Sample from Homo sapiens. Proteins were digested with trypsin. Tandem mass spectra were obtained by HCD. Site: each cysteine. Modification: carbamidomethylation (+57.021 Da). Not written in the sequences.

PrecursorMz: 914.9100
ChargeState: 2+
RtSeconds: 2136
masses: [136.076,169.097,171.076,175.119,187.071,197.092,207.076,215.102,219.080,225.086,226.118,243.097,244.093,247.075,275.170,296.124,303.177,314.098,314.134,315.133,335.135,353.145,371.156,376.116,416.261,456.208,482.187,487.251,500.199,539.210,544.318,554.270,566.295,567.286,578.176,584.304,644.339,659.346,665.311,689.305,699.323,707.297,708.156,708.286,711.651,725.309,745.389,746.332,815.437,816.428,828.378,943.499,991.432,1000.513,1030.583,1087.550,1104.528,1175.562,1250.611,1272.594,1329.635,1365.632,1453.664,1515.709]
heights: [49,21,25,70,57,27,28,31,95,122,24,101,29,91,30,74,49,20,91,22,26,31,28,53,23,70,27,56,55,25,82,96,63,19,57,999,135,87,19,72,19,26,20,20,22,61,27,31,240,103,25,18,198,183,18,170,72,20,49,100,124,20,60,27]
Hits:
1) [Acetyl]-EAAGEGPALYEDPPDQK (99%)
Mods: acetylation on the N-terminus
From protein: DNA repair nuclease/redox regulator APEX1 (APEX1, P27695)
Observed mass: 1827.805 Da
Residues the ladder does not order: E1-A2, P14-D15, Q16-K17
Interpreted peaks:
y2: 275.170
y4: 487.251
y5: 584.304
y6: 699.323
y7: 828.378
y8: 991.432
y9: 1104.528
y10: 1175.562
y11: 1272.594
y12: 1329.635
y12²⁺: 665.311
y14: 1515.709
b2: 243.097
b3: 314.134
b4: 371.156
b5: 500.199
b8: 725.309
y5-H2O: 566.295
y5-NH3: 567.286
b2-H2O: 225.086
b3-H2O: 296.124
b4-H2O: 353.145
b5-H2O: 482.187
b6-H2O: 539.210
b8-H2O: 707.297
a2: 215.102
internal-PA: 169.097
internal-GE: 187.071
internal-GPA: 226.118
internal-DQ: 244.093
Y immonium: 136.076